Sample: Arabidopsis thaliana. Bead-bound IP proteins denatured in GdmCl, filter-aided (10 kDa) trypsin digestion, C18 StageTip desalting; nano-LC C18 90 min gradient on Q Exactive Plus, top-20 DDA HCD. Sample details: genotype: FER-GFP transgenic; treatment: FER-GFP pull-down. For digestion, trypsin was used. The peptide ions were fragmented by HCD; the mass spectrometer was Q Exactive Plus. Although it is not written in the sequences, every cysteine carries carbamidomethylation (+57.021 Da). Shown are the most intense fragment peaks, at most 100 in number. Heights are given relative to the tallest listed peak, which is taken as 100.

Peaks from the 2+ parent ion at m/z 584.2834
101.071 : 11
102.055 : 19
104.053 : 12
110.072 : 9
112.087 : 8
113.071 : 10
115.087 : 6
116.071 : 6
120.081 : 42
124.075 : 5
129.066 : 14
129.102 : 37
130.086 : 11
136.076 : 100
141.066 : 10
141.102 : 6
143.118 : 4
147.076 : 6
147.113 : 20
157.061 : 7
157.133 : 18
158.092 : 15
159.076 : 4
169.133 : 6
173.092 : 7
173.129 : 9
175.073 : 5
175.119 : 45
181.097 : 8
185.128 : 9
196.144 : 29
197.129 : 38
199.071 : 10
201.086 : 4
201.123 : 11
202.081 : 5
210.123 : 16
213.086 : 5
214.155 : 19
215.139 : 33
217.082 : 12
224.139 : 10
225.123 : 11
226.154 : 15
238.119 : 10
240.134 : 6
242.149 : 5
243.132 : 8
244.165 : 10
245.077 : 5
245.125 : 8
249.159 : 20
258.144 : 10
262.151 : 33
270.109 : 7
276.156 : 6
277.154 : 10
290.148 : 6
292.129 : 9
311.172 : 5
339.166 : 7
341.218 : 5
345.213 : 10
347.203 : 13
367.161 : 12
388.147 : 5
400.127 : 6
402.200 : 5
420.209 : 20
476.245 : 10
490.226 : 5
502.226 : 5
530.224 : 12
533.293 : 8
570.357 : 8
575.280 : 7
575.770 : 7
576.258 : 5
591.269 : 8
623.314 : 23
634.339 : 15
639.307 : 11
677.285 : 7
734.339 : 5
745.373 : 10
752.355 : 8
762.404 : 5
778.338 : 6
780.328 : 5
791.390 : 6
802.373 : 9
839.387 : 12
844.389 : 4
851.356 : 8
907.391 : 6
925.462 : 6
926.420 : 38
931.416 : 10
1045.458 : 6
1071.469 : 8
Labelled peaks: 175.119 = y1 +R; 347.203 = y3 +AT; 476.245 = y4 +E; 623.314 = y5 +F; 752.355 = y6 +E; 839.387 = y7 +S; 926.420 = y8 +S; 242.149 = b2 +QL; 158.092 = y1-NH3; 734.339 = y6-H2O; 224.139 = b2-H2O; 225.123 = b2-NH3; 311.172 = b3-H2O; 101.071 = a1; 214.155 = a2; 575.280 = precursor-H2O 2+; 575.770 = precursor-NH3 2+; 102.055 = immonium E; 112.087 = immonium R-NH3; 120.081 = immonium F
Assignment: QLSSEFEATR (99%)
Monoisotopic mass: 1166.5568 Da
Precursor mass error: -3.9 ppm
Explained intensity: 26%
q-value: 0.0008
Order not fixed by the main ion series: Q1-L2, A8-T9